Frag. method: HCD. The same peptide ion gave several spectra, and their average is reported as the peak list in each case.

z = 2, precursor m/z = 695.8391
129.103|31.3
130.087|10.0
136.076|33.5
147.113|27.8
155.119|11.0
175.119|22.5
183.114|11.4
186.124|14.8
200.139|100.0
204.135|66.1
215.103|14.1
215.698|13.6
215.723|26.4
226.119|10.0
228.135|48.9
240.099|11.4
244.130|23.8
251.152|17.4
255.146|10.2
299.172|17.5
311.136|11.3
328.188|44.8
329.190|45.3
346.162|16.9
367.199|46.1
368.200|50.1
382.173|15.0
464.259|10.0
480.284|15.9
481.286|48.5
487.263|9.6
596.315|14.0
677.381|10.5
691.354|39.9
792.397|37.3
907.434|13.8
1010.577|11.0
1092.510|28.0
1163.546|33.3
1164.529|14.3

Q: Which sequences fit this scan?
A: NIANADTPGYQAR [0.99]

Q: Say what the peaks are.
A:
Imm-Y 136.08
y1 175.12
a2 200.14
b2 228.14
b3 299.17
y6 691.35
y7 792.40
y8 907.43
y10 1092.51
y11 1163.55

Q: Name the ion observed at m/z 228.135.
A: The peak at m/z 228.135 is b2: the first 2 residues (NI), charge 1+.